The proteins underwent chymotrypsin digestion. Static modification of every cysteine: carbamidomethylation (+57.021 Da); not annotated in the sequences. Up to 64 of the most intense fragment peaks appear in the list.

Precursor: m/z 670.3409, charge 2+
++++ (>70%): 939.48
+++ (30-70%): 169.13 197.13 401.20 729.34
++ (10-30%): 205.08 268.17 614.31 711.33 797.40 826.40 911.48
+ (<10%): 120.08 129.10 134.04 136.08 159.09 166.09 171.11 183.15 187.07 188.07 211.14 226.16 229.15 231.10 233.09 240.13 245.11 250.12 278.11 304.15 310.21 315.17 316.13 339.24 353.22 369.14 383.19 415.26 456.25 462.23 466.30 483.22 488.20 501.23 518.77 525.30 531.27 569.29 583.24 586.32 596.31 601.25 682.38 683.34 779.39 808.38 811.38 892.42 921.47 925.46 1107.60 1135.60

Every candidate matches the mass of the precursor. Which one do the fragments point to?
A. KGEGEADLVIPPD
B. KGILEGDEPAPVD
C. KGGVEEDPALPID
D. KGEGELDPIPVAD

Result: D, KGEGELDPIPVAD. Matches among the b and y ions: 4 for A, 3 for B, 1 for C and 12 for D.

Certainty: almost certain
Peak annotations:
134.04 → y1+
169.13 → int PV-CO
171.11 → int VA
183.15 → int PI-CO
187.07 → y2-H2O+
197.13 → int PV
205.08 → y2+
211.14 → int PI
268.17 → int PVA
304.15 → y3+
310.21 → int IPV
315.17 → b3+
383.19 → y4-H2O+
401.20 → y4+
483.22 → b5-H2O+
501.23 → b5+
518.77 → b10++
586.32 → a6+
596.31 → b6-H2O+
614.31 → b6+
711.33 → b7-H2O+
729.34 → b7+
808.38 → b8-H2O+
826.40 → b8+
911.48 → a9+
921.47 → b9-H2O+
939.48 → b9+
1107.60 → a11+
1135.60 → b11+